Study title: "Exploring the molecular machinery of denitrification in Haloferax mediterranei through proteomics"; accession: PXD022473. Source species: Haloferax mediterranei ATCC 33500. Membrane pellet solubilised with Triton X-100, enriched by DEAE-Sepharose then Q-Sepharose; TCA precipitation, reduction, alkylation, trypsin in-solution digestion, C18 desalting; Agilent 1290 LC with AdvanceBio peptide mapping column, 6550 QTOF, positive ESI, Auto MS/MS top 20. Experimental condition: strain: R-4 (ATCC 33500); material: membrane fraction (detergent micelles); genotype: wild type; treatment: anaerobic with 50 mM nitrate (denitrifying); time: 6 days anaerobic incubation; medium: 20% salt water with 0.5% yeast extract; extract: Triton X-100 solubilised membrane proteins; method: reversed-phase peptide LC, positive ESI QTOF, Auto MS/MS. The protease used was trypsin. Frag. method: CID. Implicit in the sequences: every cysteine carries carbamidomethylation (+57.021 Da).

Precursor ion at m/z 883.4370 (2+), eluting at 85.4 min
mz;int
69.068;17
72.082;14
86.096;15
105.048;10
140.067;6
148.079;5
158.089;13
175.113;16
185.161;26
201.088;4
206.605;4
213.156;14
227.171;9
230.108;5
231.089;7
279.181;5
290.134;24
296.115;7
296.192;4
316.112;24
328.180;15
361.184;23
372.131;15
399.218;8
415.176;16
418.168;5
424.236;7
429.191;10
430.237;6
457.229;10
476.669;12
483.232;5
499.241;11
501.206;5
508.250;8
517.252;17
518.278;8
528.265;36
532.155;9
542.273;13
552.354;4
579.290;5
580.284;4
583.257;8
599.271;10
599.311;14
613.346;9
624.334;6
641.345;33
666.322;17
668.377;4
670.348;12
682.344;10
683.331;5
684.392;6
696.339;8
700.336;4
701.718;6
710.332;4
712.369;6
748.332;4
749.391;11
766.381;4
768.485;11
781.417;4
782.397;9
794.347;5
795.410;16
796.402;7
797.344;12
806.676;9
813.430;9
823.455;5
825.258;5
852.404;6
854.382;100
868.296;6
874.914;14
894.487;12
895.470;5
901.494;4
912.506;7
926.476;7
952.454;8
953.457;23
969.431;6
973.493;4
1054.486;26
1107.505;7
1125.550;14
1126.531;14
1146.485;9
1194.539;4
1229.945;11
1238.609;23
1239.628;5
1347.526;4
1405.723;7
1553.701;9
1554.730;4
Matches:
#1 IVDEALATVGMSAFADR (firm, 99%)
PTMs: none; Calculated monoisotopic mass: 1764.8716 Da; Precursor mass error: -6.9 ppm; Bonds covered: 11 of 16; Species: Haloferax mediterranei; Precursor neutral mass: 1764.859 Da; Order taken from the database: I1-V2, D3-E4, G10-M11, A15-R17
Matched peaks:
mz,ion
361.184,y3+
508.250,y4+
579.290,y5+
666.322,y6+
854.382,y8+
953.457,y9+
1054.486,y10+
1125.550,y11+
1238.609,y12+
1553.701,y15+
213.156,b2+
457.229,b4+
528.265,b5+
641.345,b6+
813.430,b8+
912.506,b9+
1405.723,b14+
1107.505,y11-H2O+
795.410,b8-H2O+
894.487,b9-H2O+
874.914,prec-NH3++
201.088,EA internal
316.112,DEA internal
72.082,imm. V
86.096,imm. L/I